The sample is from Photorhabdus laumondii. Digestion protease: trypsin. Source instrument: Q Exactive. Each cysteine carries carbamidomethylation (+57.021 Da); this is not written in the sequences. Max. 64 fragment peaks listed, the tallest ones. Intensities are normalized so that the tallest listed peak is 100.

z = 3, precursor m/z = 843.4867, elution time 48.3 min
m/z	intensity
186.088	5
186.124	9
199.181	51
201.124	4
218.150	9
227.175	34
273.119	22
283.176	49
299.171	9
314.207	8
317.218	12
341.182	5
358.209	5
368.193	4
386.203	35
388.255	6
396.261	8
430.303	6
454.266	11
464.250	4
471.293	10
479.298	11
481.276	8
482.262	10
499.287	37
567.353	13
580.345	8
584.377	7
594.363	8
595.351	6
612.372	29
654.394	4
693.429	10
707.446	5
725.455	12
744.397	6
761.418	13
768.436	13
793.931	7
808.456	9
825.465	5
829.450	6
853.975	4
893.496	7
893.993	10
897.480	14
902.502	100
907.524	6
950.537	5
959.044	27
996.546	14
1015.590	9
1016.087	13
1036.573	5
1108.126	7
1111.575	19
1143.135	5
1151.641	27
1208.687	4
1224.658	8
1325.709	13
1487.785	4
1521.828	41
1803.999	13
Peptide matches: {"ILSGQLLPGKPVTLDVENSHIVAK": "near certain, 99%"}
Elemental formula: C114H194N30O34; Calculated mass: 2527.4374 Da; Precursor mass error: +0.4 ppm; Share of listed intensity explained: 88%; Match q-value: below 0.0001; Observed mass: 2527.438 Da; Order not shown by the fragments: G4-Q5, P11-V12, S19-H20, A23-K24
Fragment ions: y2 = 218.150, y3 = 317.218, y4 = 430.303, y6 = 654.394, y7 = 768.436, y8 = 897.480, y9 = 996.546, y10 = 1111.575, y11 = 1224.658, y12 = 1325.709, y14 = 1521.828, y14++ = 761.418, y15++ = 825.465, y16++ = 853.975, y17 = 1803.999, y17++ = 902.502, y18++ = 959.044, y19++ = 1015.590, y21++ = 1108.126, y22++ = 1151.641, b2 = 227.175, b3 = 314.207, b5 = 499.287, b6 = 612.372, b7 = 725.455, y2-NH3 = 201.124, y17-H2O++ = 893.496, y17-NH3++ = 893.993, y18-NH3++ = 950.537, y22-NH3++ = 1143.135, b5-H2O = 481.276, b5-NH3 = 482.262, b6-H2O = 594.363, b6-NH3 = 595.351, b7-H2O = 707.446, a2 = 199.181, a5 = 471.293, a6 = 584.377, GQ internal = 186.088, GK internal = 186.124, SGQ internal = 273.119, PGK internal = 283.176, GQL internal = 299.171, LSGQ internal = 386.203, LPGK internal = 396.261, PGKPV internal = 479.298, PGKPVT internal = 580.345, y19++ iso1 = 1016.087